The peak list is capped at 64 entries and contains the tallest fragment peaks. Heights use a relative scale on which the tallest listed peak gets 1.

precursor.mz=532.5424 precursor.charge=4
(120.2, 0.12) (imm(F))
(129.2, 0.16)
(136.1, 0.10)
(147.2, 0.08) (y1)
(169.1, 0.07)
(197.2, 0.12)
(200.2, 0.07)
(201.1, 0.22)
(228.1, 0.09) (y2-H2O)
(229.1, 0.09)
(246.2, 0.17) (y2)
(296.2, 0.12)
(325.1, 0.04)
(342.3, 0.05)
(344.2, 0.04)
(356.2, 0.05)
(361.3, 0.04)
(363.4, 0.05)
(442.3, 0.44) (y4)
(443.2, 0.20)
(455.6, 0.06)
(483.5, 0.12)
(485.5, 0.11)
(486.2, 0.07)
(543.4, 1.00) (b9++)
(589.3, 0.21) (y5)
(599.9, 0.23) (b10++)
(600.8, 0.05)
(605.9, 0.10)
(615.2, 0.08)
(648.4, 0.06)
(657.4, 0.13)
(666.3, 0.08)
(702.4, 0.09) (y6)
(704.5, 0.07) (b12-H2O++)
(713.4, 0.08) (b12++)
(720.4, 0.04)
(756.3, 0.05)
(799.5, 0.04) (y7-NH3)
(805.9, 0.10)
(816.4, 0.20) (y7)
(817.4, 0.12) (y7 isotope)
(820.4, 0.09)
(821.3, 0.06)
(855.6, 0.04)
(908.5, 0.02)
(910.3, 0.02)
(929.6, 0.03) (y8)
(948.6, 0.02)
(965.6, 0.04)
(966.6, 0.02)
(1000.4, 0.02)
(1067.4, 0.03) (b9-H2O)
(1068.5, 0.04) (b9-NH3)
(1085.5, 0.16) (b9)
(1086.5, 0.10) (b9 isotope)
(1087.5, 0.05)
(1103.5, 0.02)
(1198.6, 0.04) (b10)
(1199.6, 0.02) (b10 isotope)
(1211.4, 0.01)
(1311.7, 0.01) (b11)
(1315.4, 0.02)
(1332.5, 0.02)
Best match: HKPTFTEEDILNIFPVVK
Confidence: 0.99
Modifications: none
Monoisotopic mass: 2126.1412 Da
Precursor mass error: -0.3 ppm
Explained intensity: 53%
Cleavages seen: 8 of 17

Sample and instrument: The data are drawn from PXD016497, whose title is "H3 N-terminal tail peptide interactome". Taxon: Xenopus laevis. The study asks why the histone variant H3.3, and in particular its serine 31, is required for Xenopus gastrulation. Biotinylated H3.3 N-terminal tail peptides (wild type, S31A, phospho-mimic S31D) were used as baits in pull-downs from interphase or mitotic Xenopus egg extracts to identify proteins attracted or repelled by the S31 change. Recorded for this sample: material: egg extract; extract: biotinylated H3.3 N-terminal tail peptide pull-down, streptavidin beads. Protease: trypsin. Measured on Orbitrap Fusion (HCD). MS2 resolution: low (0.5 m/z tolerance).